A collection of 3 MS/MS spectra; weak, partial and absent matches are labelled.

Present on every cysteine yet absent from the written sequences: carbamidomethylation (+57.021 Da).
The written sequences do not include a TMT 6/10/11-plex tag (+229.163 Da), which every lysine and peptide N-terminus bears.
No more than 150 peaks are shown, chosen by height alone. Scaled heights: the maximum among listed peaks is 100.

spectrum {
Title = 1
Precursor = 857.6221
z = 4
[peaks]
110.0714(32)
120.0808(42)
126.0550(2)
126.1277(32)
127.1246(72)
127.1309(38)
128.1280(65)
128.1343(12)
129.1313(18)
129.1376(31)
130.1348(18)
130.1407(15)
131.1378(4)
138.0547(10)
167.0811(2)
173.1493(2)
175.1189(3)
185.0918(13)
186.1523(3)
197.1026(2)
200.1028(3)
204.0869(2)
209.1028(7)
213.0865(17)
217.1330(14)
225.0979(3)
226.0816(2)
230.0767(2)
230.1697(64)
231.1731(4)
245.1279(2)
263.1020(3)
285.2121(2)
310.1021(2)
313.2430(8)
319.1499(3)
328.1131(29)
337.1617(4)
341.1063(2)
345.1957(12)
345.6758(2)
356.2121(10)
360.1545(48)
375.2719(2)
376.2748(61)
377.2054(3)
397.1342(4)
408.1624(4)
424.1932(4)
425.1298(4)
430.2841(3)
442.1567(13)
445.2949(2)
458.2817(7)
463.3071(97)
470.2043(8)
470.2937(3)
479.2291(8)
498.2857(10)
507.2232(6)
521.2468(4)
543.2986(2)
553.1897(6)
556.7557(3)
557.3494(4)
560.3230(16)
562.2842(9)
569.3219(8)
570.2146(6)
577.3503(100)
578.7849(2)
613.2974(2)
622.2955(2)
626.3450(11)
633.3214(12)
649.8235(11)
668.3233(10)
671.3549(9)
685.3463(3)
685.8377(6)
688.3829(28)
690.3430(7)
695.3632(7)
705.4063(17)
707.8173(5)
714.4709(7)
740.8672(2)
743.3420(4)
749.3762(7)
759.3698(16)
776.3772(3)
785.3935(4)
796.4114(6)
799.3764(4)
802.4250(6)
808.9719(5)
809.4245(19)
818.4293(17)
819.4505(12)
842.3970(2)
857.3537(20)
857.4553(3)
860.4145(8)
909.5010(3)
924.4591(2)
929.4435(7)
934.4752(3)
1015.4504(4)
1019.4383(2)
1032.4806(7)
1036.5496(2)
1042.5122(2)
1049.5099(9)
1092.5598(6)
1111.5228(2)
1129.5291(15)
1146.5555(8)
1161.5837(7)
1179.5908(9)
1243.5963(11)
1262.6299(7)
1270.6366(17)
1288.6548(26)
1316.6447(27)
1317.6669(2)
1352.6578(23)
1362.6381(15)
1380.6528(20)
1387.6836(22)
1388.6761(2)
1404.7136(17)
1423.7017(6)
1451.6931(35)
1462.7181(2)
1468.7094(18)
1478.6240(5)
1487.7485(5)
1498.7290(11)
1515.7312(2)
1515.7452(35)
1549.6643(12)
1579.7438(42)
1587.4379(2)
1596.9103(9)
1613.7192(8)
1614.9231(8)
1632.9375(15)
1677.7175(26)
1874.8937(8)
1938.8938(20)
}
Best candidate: M[Oxidation]GQAGS[Phospho]TIS[Phospho]NSHAQPFDFPDDNQNSK [about even, 40%]; else M[Oxidation]GQAGS[Phospho]TISNS[Phospho]HAQPFDFPDDNQNSK [less likely, 35%]; else M[Oxidation]GQAGST[Phospho]IS[Phospho]NSHAQPFDFPDDNQNSK [less likely, 10%]; else M[Oxidation]GQAGST[Phospho]ISNS[Phospho]HAQPFDFPDDNQNSK [less likely, 5%]
Source protein: Gap junction alpha-1 protein (GJA1, P17302) | Species: Homo sapiens | Observed mass: 3426.459 Da
Interpreted peaks for the first candidate: 110.07 Imm-H | 120.08 Imm-F | 126.13 reporter | 127.12 reporter | 127.13 reporter | 128.13 reporter | 128.13 reporter | 129.13 reporter | 129.14 reporter | 130.13 reporter | 130.14 reporter | 131.14 reporter | 230.17 cleaved tag | 231.17 cleaved tag isotope | 328.11 internal PDD | 337.16 internal HAQ | 360.15 internal PFD | 376.27 y1 | 377.21 b1 | 424.19 internal SHAQ | 442.16 internal PDDN | 445.29 y2-H2O | 463.31 y2 | 498.29 b3-CH4SO | 507.22 internal PFDF | 560.32 y3-NH3 | 562.28 b3 | 569.32 b4-CH4SO | 570.21 internal PDDNQ | 577.35 y3 | 626.35 b5-CH4SO | 633.32 b4 | 688.38 y4-NH3 | 690.34 b5 | 705.41 y4 | 759.37 b6-H3PO4 | 802.43 y5-NH3 | 819.45 y5 | 860.41 b7-H3PO4 | 934.48 y6 | 1032.48 y7-NH3 | 1049.51 y7 | 1129.53 y8-NH3 | 1146.56 y8 | 1478.62 b12-H3PO4 | 1549.66 b13-H3PO4 | 1677.72 b14-H3PO4

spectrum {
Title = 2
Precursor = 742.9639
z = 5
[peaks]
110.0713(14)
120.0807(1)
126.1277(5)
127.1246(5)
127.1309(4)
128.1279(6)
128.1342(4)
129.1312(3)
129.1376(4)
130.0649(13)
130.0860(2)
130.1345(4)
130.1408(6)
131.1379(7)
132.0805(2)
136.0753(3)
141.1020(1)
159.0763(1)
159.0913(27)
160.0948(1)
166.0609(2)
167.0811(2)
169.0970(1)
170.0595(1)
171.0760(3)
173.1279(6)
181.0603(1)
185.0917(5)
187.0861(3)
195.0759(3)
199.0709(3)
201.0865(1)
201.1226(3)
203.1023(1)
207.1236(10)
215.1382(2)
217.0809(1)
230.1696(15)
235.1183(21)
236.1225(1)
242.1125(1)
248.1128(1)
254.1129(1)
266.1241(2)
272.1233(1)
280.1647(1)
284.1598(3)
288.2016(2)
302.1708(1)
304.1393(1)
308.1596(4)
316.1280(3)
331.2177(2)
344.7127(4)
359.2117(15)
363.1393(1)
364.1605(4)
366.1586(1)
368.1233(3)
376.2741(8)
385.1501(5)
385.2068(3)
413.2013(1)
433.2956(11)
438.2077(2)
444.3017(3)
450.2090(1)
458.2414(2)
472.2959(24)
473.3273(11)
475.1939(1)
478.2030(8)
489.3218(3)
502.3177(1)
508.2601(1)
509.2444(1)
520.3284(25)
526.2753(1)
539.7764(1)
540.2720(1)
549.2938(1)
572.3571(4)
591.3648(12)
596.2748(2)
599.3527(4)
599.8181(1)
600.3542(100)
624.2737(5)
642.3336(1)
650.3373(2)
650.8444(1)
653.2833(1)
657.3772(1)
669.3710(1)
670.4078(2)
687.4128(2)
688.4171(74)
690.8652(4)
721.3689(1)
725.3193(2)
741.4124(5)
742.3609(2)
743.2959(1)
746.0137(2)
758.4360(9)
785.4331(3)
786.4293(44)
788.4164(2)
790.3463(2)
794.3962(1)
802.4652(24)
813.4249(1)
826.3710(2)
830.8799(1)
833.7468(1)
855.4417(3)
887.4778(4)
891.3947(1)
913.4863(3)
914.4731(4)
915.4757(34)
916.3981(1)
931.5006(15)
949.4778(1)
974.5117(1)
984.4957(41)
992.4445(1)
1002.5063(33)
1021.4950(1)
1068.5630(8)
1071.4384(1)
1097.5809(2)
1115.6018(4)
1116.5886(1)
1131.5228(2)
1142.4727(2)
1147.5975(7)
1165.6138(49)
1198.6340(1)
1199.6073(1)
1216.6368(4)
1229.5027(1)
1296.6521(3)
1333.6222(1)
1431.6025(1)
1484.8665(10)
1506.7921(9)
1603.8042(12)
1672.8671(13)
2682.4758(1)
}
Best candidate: EIQWESLTTSAAEGAHPS[Phospho]PLMPHENPASGK [highly likely, 95%]
Matched intensity: 82% | Source protein: G-protein coupled receptor 143 (GPR143, P51810) | Species: Homo sapiens | Observed mass: 3709.783 Da
Interpreted peaks: 110.07 Imm-H | 126.13 reporter | 127.12 reporter | 127.13 reporter | 128.13 reporter | 128.13 reporter | 129.13 reporter | 129.14 reporter | 130.13 reporter | 130.14 reporter | 131.14 reporter | 141.10 internal PA-CO | 159.08 internal SA | 159.09 Imm-W | 160.09 Imm-W isotope | 169.10 internal PA | 173.13 internal SL-CO | 185.09 internal TT-H2O | 199.07 internal ES-H2O | 201.09 internal AE | 201.12 internal SL | 203.10 internal TT | 207.12 internal HP-CO | 215.14 internal LT | 217.08 internal ES | 230.17 cleaved tag | 235.12 internal HP | 236.12 internal HP isotope | 254.11 internal AAE-H2O | 266.12 internal GAH | 272.12 internal AAE | 284.16 internal SLT-H2O | 302.17 internal SLT | 316.13 internal WE | 331.22 a1 | 344.71 y5^2 | 359.21 b1 | 364.16 internal PHE | 366.16 internal MPH | 376.27 y1 | 433.30 y2 | 444.30 a2 | 472.30 b2 | 475.19 internal PS[Phospho]PL | 478.20 internal PHEN | 502.32 y3-H2O | 520.33 y3 | 526.28 y8-NH3^2 | 572.36 a3 | 591.36 y4 | 600.35 b3 | 670.41 y5-H2O | 688.42 y5 | 746.01 y19^3 | 758.44 a4 | 785.43 y6-NH3 | 786.43 b4 | 788.42 y13-H3PO4^2 | 802.47 y6 | 887.48 a5 | 913.49 y7-H2O | 914.47 y7-NH3 | 915.48 b5 | 931.50 y7 | 974.51 a6 | 984.50 b6-H2O | 1002.51 b6 | 1068.56 y8 | 1097.58 b7-H2O | 1147.60 y9-H2O | 1165.61 y9 | 1198.63 b8-H2O | 1199.61 b8-NH3 | 1216.64 b8 | 1296.65 y10 | 1506.79 y12 | 1672.87 y14-H3PO4

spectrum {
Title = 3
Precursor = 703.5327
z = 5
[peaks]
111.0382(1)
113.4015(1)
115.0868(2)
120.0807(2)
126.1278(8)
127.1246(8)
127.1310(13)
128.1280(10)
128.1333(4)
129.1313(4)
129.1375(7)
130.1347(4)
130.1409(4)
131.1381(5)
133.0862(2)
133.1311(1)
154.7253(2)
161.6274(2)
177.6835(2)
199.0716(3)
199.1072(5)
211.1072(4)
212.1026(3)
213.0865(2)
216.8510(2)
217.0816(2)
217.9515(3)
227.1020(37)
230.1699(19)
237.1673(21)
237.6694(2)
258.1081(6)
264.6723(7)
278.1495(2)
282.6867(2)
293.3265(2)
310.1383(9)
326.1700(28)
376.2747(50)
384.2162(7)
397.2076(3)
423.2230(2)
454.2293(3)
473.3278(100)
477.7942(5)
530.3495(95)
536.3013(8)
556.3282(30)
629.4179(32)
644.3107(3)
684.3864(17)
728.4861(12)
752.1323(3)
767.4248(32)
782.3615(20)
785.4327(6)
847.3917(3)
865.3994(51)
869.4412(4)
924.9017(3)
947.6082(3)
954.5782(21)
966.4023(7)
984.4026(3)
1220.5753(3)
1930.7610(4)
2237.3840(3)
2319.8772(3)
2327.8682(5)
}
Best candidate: TGS[Phospho]VQT[Phospho]PPDLESSEEVDAAEGAPEVVGPK [about even, 40%]; else TGS[Phospho]VQTPPDLES[Phospho]SEEVDAAEGAPEVVGPK [less likely, 15%]; else TGS[Phospho]VQTPPDLESS[Phospho]EEVDAAEGAPEVVGPK [less likely, 15%]; else T[Phospho]GSVQT[Phospho]PPDLESSEEVDAAEGAPEVVGPK [less likely, 10%]
Observed mass: 3512.627 Da
Interpreted peaks for the first candidate: 126.13 reporter | 127.12 reporter | 127.13 reporter | 128.13 reporter | 128.13 reporter | 129.13 reporter | 129.14 reporter | 130.13 reporter | 130.14 reporter | 131.14 reporter | 199.07 internal ES-H2O | 199.11 internal PE-CO | 213.09 internal PD | 217.08 internal ES | 227.10 internal PE | 230.17 cleaved tag | 237.17 y2^2 | 237.67 y2^2 isotope | 258.11 internal DAA | 310.14 internal PPD | 326.17 internal PDL | 376.27 y1 | 397.21 internal APEV | 423.22 internal PPDL | 473.33 y2 | 477.79 y7^2 | 530.35 y3 | 556.33 b4-H3PO4 | 629.42 y4 | 684.39 b5-H3PO4 | 728.49 y5 | 782.36 b5 | 865.40 b6-H3PO4 | 954.58 y7

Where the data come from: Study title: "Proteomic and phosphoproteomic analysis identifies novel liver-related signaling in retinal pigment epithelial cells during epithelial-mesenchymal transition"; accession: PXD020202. Biological source: Homo sapiens. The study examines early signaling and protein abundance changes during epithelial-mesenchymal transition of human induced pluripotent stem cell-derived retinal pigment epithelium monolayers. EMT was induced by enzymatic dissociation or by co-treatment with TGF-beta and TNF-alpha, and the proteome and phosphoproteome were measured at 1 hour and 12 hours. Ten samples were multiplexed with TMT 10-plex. The proteins underwent trypsin digestion. Mass spectrometer: Q Exactive. The software merged each recognised isotope cluster into one peak at charge 1.